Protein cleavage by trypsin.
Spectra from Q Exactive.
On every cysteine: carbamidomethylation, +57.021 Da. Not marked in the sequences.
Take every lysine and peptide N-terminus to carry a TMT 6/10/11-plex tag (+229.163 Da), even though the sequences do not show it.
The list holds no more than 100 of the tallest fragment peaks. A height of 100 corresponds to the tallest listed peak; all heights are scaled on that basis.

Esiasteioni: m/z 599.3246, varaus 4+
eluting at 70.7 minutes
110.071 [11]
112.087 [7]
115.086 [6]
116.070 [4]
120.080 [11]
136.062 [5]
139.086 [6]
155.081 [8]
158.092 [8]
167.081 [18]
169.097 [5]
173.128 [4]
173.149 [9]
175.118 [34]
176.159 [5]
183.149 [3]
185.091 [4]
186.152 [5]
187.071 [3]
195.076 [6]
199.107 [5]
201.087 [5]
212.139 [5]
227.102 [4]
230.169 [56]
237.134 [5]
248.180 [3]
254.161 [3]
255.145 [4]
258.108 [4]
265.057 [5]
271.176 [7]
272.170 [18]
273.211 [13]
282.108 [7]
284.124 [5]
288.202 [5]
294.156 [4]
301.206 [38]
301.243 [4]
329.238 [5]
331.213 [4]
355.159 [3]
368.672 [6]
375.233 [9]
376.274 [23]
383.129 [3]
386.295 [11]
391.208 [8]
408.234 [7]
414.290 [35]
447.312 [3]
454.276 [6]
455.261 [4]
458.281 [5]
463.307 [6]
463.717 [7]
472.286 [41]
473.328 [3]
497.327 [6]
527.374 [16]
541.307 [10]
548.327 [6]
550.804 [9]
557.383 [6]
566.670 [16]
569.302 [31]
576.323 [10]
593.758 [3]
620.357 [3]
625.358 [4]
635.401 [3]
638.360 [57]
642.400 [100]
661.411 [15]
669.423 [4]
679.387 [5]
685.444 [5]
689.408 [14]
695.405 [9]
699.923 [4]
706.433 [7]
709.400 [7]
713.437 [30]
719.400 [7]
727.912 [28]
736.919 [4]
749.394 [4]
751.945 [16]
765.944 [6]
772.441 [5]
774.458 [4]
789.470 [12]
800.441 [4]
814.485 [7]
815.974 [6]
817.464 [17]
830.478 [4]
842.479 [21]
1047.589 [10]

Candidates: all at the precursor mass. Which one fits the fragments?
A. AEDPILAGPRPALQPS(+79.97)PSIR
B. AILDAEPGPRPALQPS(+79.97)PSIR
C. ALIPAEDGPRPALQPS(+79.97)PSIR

AILDAEPGPRPALQPS(+79.97)PSIR, listed as B. b and y ions with a match: 9 for A, 14 for B and 11 for C.

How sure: secure
Assignments:
112.087	imm(R-NH3)
155.081	internal PG
158.092	y1-NH3+
167.081	internal PS-H2O
169.097	internal PA
175.118	y1+
185.091	internal PS
187.071	internal DA
199.107	internal EP-CO
201.087	internal AE
227.102	internal EP
230.169	cleaved tag
254.161	internal PR
265.057	internal PS(+79.97)
271.176	y2-NH3+
273.211	a1+
284.124	internal EPG
288.202	y2+
301.206	b1+
355.159	internal AEPG
368.672	y6++
375.233	y3+
386.295	a2+
408.234	internal PGPR
414.290	b2+
454.276	y4-H2O+
455.261	y4-NH3+
472.286	y4+
527.374	b3+
541.307	y5-H3PO4+
576.323	internal PGPRPA
625.358	b10++
638.360	y6-H3PO4+
642.400	b4+
679.387	y13-H3PO4++
685.444	a5+
709.400	b12++
713.437	b5+
727.912	y14-H3PO4++
765.944	b13++
814.485	a6+
842.479	b6+
1047.589	y10-H3PO4+